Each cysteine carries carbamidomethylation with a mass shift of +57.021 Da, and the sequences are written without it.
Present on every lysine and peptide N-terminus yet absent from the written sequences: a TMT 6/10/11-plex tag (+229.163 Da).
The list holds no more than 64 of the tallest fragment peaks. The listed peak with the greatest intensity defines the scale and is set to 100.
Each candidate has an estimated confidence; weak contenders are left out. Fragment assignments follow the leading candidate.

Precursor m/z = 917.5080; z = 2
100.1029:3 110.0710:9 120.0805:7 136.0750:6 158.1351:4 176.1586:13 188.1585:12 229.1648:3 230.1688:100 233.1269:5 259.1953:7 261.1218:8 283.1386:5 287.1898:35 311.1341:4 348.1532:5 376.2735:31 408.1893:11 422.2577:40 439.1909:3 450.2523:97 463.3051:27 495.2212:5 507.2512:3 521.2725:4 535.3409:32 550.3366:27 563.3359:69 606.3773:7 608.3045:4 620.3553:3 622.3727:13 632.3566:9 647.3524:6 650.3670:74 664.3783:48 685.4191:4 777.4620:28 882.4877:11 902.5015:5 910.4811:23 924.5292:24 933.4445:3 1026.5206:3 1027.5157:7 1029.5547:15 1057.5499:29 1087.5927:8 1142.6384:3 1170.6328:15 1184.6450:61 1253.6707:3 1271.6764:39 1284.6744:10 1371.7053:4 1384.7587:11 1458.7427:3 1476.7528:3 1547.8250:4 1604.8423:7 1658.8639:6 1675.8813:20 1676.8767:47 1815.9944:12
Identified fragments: 230.1688 = intact tag | 450.2523 = b2 | 650.3670 = b4 | 563.3359 = b3 | 1184.6450 = y8 | 664.3783 = y4 | 422.2577 = a2 | 1271.6764 = y9 | 287.1898 = b1 | 535.3409 = a3 | 376.2735 = y1 | 1057.5499 = b7 | 777.4620 = y5 | 550.3366 = y3 | 463.3051 = y2 | 924.5292 = y6 | 910.4811 = b6 | 1170.6328 = b8 | 1029.5547 = a7 | 622.3727 = a4 | 408.1893 = int PYF | 882.4877 = a6 | 1384.7587 = y10 | 1284.6744 = b9 | 632.3566 = b4-H2O | 261.1218 = int PY | 1087.5927 = y7 | 259.1953 = a1 | 120.0805 = Imm-F | 647.3524 = y4-NH3 | 136.0750 = Imm-Y | 348.1532 = int SPY | 233.1269 = int PY-CO | 495.2212 = int SPYF | 521.2725 = int PYFI | 1547.8250 = y11 | 1371.7053 = b10 | 1253.6707 = y9-H2O | 1142.6384 = a8 | 1458.7427 = b11
Shortlist:
- GYISPYFINSSK, very high
Molecular formula: C81[13C]8H134N16[15N]2O23; Monoisotopic mass: 1833.0078 Da; Precursor mass error: -3.5 ppm; Cleavages seen: 11 of 11; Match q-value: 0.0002; From protein: Heat shock protein 60 (NEMVEDRAFT_v1g178049, A7RHS7); Position in protein: 232-243; Species: Nematostella vectensis; Neutral mass: 1833.001 Da; Residues the ladder does not order: none

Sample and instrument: In terms of species, the sample is from Nematostella vectensis. Recorded for this sample: material: decellularized mesoglea (extracellular matrix). The digestion used trypsin. The spectra were recorded on Q Exactive.